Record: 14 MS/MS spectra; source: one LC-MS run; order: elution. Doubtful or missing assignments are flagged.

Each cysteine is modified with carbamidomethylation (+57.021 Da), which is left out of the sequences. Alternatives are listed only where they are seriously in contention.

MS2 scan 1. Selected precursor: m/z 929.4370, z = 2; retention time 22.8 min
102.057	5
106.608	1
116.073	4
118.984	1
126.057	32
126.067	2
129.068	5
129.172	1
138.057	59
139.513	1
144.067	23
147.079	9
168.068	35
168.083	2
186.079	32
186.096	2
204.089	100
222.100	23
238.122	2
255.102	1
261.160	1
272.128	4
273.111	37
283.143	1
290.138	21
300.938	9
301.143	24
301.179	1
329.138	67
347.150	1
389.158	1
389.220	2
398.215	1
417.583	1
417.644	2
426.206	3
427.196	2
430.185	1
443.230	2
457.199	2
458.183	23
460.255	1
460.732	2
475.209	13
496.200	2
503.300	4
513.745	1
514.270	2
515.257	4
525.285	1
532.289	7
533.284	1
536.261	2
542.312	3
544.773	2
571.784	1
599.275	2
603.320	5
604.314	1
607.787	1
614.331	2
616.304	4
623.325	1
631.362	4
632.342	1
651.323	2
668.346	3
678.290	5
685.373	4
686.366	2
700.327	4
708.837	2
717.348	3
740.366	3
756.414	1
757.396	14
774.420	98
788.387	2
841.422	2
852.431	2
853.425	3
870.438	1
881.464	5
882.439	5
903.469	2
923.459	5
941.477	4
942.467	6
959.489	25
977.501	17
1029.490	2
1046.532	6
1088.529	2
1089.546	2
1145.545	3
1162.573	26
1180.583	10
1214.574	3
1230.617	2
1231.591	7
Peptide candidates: unknown

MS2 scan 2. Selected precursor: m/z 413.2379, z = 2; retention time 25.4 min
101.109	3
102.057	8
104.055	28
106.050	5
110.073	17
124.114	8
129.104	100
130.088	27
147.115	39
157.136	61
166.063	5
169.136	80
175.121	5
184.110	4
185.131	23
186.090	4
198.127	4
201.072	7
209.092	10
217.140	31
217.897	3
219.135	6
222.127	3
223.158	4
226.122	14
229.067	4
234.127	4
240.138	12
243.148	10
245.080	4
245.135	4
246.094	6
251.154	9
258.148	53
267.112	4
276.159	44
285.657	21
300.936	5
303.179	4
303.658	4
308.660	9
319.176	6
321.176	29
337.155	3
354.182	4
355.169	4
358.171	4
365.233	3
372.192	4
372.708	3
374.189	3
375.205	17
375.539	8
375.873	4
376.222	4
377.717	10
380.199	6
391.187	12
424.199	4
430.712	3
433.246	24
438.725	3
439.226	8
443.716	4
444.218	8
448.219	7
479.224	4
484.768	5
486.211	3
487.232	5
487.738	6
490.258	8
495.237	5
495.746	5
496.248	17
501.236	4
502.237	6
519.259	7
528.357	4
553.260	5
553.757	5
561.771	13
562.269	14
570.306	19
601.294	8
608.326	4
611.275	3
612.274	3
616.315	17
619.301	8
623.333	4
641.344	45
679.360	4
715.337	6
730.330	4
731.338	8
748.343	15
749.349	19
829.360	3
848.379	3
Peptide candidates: no confident match

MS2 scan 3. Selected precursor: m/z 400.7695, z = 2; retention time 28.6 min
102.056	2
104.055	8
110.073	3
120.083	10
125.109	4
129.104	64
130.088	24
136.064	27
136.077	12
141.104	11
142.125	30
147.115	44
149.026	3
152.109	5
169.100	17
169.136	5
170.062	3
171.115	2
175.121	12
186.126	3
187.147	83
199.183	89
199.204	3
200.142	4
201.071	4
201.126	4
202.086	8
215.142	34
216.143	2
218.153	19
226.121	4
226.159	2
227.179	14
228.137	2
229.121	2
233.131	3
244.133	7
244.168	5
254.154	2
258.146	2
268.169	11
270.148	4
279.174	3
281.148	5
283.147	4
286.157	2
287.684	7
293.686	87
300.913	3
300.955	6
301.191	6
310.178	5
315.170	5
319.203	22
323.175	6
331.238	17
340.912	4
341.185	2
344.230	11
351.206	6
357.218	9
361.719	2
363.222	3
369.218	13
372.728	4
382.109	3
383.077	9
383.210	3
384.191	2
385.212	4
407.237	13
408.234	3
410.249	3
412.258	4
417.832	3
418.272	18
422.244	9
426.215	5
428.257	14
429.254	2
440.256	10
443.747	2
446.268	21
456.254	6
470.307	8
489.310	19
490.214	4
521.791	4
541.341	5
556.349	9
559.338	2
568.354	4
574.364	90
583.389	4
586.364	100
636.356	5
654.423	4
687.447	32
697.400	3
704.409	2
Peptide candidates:
* LIKDIAK (probable, 95%)
Protein match: Glutathione biosynthesis bifunctional protein GshAB (gshAB, A0AAW9KDN7) | Species: Carnobacterium maltaromaticum
Peaks accounted for: y1 = 147.115, y2 = 218.153, y3 = 331.238, y4 = 446.268, y5 = 574.364, y5^2 = 287.684, y6 = 687.447, y6^2 = 344.230, b2 = 227.179, b4 = 470.307, b5 = 583.389, b6 = 654.423, y1-H2O = 129.104, y1-NH3 = 130.088, y2-H2O = 200.142, y2-NH3 = 201.126, y4-H2O = 428.257, y5-H2O = 556.349, y5-NH3^2 = 279.174, b6-NH3^2 = 319.203, a2 = 199.183, internal IKD = 357.218

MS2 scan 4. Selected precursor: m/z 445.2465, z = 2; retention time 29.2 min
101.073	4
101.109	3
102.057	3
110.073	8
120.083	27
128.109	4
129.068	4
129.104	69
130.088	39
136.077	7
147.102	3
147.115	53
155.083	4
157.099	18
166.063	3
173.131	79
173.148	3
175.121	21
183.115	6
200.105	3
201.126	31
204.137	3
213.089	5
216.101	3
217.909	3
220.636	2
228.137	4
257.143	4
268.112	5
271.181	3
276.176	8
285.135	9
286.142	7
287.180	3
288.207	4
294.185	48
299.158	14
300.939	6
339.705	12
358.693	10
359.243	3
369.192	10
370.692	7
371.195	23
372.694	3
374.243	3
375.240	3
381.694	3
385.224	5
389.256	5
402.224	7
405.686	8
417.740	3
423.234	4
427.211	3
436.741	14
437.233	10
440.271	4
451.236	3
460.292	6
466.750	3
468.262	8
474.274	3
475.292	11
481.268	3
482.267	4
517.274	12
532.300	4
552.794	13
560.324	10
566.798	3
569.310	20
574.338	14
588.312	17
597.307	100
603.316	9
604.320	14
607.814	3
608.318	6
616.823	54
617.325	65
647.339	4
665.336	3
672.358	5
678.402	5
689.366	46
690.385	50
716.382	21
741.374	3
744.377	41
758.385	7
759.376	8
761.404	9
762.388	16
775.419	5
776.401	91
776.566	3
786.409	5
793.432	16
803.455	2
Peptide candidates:
* ISDNATLR (secure, 98%)
Protein match: ABC transporter permease (RAK27_09335, A0AAW9JQB1) | Species: Carnobacterium maltaromaticum
Peaks accounted for: y1 = 175.121, y2 = 288.207, y3 = 389.256, y4 = 460.292, y5 = 574.338, y6 = 689.366, y7 = 776.401, b2 = 201.126, y2-NH3 = 271.181, y7-H2O = 758.385, y7-NH3 = 759.376, b2-H2O = 183.115, a2 = 173.131

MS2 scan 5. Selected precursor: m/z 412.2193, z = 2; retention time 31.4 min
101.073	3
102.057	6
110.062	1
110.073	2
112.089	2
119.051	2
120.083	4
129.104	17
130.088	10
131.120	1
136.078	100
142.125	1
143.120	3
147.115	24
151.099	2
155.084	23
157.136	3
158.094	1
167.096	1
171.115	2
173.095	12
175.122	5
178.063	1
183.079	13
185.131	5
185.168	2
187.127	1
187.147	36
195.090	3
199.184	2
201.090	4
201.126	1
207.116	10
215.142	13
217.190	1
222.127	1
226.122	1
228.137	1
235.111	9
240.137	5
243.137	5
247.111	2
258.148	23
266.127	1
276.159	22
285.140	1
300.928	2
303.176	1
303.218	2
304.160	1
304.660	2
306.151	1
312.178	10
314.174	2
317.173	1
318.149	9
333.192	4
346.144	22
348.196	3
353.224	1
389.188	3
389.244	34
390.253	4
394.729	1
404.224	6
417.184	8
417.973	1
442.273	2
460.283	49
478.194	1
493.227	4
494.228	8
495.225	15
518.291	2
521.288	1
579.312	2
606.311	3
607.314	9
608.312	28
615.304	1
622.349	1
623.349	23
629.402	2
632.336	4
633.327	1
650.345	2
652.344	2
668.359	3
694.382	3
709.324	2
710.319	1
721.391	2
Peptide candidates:
* EAYALEK (probable, 95%)
Protein match: Ribonuclease Z (rnz, A0AAW9K7B1) | Species: Carnobacterium maltaromaticum
Peaks accounted for: y1 = 147.115, y2 = 276.159, y3 = 389.244, y4 = 460.283, y5 = 623.349, y5^2 = 312.178, y6 = 694.382, b2 = 201.090, y1-H2O = 129.104, y1-NH3 = 130.088, y2-H2O = 258.148, y4-H2O = 442.273, y5-H2O^2 = 303.176, b2-H2O = 183.079, b3-H2O = 346.144, b4-H2O = 417.184, a1 = 102.057, a2 = 173.095, internal AL-CO = 157.136, internal AL = 185.131, internal AY-CO = 207.116, internal LE-CO = 215.142, internal AY = 235.111, internal LE = 243.137, internal AYA = 306.151, internal ALE = 314.174, internal YAL = 348.196, imm Y = 136.078
Likely also present: RFFGAAR/2 at m/z 412.74, with y1 = 175.122, y5 = 521.288, b5 = 579.312, b6 = 650.345, y6 = 668.359

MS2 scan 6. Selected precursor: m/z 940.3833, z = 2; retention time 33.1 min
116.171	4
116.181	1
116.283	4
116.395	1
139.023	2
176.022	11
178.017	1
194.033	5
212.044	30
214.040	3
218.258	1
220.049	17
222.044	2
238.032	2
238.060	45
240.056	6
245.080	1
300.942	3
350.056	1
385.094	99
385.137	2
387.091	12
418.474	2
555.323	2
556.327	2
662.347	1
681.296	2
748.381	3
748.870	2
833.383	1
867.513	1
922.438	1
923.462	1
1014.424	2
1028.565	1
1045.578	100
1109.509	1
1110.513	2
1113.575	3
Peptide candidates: unassigned

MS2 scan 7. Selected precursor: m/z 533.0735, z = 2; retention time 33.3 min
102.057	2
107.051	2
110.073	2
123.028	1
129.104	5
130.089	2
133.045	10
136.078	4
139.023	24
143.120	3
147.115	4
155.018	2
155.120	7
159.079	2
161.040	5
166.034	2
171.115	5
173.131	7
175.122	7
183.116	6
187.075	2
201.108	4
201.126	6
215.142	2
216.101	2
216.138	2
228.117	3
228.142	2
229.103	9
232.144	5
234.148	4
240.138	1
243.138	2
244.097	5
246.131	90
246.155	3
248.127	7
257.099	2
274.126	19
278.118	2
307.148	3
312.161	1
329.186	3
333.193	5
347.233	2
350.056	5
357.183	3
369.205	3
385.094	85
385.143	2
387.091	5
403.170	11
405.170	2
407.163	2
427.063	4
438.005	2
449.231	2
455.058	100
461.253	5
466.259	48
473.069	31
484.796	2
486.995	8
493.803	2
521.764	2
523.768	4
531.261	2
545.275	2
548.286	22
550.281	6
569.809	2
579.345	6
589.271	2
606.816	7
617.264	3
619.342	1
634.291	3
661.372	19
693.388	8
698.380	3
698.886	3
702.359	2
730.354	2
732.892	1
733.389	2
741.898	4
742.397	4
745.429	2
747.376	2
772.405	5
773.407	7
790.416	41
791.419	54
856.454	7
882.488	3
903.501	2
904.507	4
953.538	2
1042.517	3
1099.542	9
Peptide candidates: not identified

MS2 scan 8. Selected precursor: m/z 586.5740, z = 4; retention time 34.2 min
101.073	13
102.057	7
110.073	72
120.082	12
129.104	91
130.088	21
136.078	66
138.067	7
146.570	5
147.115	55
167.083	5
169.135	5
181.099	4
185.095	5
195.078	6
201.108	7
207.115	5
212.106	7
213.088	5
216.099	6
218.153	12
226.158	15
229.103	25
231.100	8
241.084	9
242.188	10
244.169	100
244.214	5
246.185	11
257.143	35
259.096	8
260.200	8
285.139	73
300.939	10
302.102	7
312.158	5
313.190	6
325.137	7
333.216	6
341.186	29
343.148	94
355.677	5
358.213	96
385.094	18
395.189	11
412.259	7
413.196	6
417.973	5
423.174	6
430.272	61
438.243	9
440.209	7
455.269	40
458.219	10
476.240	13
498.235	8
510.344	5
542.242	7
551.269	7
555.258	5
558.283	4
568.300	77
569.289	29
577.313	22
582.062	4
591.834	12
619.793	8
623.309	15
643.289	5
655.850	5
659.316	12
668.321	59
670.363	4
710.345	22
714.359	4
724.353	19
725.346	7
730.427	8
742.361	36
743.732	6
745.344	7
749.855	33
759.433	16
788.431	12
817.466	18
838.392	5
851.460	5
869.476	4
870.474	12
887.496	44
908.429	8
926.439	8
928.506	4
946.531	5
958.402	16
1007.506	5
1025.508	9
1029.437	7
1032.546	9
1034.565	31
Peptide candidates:
* LKDGEVSKEPVQSQSGYHIIK via the M+1 peak (favoured, 80%)
Peaks accounted for: y1 = 147.115, y2 = 260.200, y4 = 510.344, y6 = 730.427, y7 = 817.466, y9 = 1032.546, y20^3 = 743.732, b2 = 242.188, b11^2 = 591.834, b12^2 = 655.850, y1-H2O = 129.104, y1-NH3 = 130.088, y8-NH3 = 928.506, y12-NH3^2 = 670.363, p-NH3^4 = 582.062, imm Q = 101.073, imm E = 102.057, imm H = 110.073, imm Y = 136.078
Likely also present: HFQETVPSVK/2 at m/z 586.32, with y2 = 246.185, b2 = 285.139, y3 = 333.216, b3 = 413.196, y4 = 430.272, b4 = 542.242, b5 = 643.289, b6 = 742.361, y7 = 759.433, y8 = 887.496, y9 = 1034.565

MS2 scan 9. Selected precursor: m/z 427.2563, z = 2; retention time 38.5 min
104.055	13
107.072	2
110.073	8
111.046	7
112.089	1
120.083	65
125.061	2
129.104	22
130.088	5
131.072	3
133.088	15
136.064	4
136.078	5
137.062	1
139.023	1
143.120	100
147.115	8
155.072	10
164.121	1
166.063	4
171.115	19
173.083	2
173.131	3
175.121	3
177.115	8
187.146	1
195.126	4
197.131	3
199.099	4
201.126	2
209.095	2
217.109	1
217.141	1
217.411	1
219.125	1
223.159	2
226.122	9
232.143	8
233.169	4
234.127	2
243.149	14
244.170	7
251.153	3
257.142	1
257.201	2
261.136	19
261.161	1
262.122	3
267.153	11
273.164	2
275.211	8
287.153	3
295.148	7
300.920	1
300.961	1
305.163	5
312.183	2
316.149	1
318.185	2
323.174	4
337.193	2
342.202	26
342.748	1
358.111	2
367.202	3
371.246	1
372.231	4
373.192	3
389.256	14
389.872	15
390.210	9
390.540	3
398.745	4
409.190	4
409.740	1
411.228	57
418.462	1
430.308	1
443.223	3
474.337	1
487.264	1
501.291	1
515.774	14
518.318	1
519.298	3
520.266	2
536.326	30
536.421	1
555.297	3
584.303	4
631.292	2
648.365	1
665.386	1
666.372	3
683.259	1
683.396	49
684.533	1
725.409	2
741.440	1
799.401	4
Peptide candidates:
* GLFFNKK (probable, 95%)
Peaks accounted for: y1 = 147.115, y2 = 275.211, y3 = 389.256, y4 = 536.326, y5 = 683.396, y5^2 = 342.202, y6^2 = 398.745, b2 = 171.115, b3 = 318.185, y1-H2O = 129.104, y1-NH3 = 130.088, y2-H2O = 257.201, y3-H2O = 371.246, y3-NH3 = 372.231, y4-H2O = 518.318, y4-NH3 = 519.298, y5-NH3 = 666.372, a2 = 143.120, internal LF-CO = 233.169, internal FN-CO = 234.127, internal NK = 243.149, internal LF = 261.161, internal FN = 262.122, internal FF-CO = 267.153, internal FF = 295.148, internal FFN = 409.190, imm F = 120.083

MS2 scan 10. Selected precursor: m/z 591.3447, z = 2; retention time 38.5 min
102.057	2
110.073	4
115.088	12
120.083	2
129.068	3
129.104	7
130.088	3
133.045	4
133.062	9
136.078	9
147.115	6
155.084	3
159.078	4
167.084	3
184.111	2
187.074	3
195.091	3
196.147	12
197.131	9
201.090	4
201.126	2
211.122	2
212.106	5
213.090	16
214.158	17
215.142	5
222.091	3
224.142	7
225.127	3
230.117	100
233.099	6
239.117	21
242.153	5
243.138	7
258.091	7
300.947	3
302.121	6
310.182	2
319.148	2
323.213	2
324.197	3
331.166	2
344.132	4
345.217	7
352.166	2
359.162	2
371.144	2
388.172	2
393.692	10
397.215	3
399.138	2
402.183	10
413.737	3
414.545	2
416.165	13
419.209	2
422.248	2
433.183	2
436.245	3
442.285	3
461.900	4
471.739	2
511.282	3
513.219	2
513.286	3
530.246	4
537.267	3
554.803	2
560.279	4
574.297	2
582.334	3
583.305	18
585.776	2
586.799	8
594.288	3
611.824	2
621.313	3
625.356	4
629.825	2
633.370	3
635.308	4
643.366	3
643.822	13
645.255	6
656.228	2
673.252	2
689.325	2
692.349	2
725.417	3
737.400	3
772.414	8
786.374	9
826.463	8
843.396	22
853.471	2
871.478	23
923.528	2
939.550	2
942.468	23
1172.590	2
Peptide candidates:
* ELITTLQHAR (uncertain, 45%)
Peaks accounted for: y4 = 511.282, y6 = 725.417, y7 = 826.463, y7^2 = 413.737, y8 = 939.550, b2 = 243.138, b2-H2O = 225.127, a1 = 102.057, a2 = 215.142, p-H2O^2 = 582.334, imm H = 110.073
Likely also present: QIVGPEYSYK/2 at m/z 592.31, with y1 = 147.115, b2 = 242.153, y2 = 310.182, y3 = 397.215, y4 = 560.279, y5 = 689.325, y6 = 786.374, y7 = 843.396, y8 = 942.468

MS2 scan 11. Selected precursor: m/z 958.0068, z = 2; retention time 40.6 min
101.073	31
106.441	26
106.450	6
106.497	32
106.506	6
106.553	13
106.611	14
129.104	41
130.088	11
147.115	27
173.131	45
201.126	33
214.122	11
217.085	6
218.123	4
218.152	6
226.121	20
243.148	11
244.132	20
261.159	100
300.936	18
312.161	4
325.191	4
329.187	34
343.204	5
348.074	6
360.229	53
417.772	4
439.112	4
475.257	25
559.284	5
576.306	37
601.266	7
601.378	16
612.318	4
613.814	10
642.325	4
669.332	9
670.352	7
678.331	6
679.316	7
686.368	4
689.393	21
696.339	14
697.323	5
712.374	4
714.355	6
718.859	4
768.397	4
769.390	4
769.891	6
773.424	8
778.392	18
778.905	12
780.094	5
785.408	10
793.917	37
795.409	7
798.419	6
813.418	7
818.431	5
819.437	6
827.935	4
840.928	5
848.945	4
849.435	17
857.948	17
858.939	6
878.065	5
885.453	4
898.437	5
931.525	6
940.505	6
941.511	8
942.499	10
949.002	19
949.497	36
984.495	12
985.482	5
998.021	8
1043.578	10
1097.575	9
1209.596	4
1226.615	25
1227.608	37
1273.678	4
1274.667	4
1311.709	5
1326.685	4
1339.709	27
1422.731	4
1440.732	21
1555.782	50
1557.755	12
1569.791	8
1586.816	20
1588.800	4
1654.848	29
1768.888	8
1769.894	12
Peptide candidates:
* SIDIFIEIRADESAHAK (uncertain, 45%)
Peaks accounted for: y1 = 147.115, y2 = 218.152, y6 = 642.325, y9 = 984.495, y10 = 1097.575, y11 = 1226.615, y11^2 = 613.814, y12 = 1339.709, y12^2 = 670.352, y15^2 = 857.948, b2 = 201.126, b5 = 576.306, b6 = 689.393, b7 = 818.431, b8 = 931.525, b11 = 1273.678, b15^2 = 849.435, b16 = 1768.888, y1-H2O = 129.104, y1-NH3 = 130.088, y11-NH3 = 1209.596, y15-H2O^2 = 848.945, b15-NH3^2 = 840.928, a2 = 173.131, p-H2O^2 = 949.002, p-NH3^2 = 949.497, y11 13C = 1227.608, b16 13C = 1769.894

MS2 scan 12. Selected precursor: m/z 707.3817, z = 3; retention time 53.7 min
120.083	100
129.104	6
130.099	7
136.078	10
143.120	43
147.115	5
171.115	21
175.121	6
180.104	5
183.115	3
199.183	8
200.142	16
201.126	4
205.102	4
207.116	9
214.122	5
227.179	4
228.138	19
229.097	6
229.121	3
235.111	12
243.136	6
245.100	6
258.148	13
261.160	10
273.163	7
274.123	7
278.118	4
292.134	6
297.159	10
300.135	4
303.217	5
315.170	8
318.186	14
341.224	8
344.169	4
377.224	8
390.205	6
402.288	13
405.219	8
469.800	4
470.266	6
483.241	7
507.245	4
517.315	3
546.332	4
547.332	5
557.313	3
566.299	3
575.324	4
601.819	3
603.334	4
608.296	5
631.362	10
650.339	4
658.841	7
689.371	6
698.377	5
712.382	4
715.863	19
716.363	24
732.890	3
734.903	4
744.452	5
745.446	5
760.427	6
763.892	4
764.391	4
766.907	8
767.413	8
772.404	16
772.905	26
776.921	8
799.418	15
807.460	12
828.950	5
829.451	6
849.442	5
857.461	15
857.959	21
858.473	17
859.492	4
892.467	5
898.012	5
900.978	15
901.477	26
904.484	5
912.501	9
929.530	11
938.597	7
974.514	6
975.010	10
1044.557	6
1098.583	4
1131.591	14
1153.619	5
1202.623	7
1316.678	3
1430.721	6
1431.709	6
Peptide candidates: unidentified

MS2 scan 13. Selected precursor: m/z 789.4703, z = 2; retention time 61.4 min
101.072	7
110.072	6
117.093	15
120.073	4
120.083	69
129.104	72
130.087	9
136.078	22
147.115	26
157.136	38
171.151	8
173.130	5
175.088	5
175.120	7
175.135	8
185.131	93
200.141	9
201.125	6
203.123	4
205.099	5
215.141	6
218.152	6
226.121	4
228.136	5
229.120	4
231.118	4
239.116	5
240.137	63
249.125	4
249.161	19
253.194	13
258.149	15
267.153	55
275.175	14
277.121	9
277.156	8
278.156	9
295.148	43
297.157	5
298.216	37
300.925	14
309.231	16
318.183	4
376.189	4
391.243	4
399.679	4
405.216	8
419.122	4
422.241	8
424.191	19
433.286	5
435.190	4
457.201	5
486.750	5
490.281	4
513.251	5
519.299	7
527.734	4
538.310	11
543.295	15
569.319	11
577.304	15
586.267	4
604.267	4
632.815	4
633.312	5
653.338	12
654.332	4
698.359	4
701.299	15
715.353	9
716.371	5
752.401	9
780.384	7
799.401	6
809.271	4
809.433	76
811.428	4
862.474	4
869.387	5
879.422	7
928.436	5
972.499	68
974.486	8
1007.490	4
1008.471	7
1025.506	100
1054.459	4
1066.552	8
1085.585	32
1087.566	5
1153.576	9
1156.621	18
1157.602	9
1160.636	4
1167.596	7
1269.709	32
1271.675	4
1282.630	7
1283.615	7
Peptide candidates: unassigned

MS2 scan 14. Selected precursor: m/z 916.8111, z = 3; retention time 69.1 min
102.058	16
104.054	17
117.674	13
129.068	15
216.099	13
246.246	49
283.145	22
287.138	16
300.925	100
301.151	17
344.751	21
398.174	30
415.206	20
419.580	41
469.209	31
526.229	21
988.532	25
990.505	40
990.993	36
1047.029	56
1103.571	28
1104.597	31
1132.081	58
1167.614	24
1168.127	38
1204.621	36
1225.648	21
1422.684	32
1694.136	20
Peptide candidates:
* AGATNAGLLALEMLSMTDGEIADKLDK (probable, 90%)
Protein match: N5-carboxyaminoimidazole ribonucleotide mutase (purE, A0AAW9JYD0) | Species: Carnobacterium maltaromaticum
Peaks accounted for: y9 = 988.532, y10 = 1103.571, y11 = 1204.621, y13 = 1422.684, y18^2 = 990.505, y19^2 = 1047.029, y21^2 = 1132.081, y22^2 = 1167.614, b2 = 129.068, b4 = 301.151, b4-H2O = 283.145, b5-NH3 = 398.174, b6-NH3 = 469.209, b7-NH3 = 526.229, internal TN = 216.099, internal ATN = 287.138, imm M = 104.054

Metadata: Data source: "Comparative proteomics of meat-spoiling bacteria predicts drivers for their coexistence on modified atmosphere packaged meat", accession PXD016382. Five meat-spoiling bacteria (Brochothrix thermosphacta and four lactic acid bacteria of the genera Carnobacterium and Leuconostoc) were grown in a meat simulation medium under constant aeration with air, 100% N2, 30% CO2/70% O2 or 30% CO2/70% N2. The study asks how oxygen and carbon dioxide reshape each species' proteome, using label-free quantitative proteomics of exponential-phase cells from triplicate cultures. Proteolytic enzyme: trypsin. The measurements used Q Exactive HF-X as the mass spectrometer and HCD for fragmentation.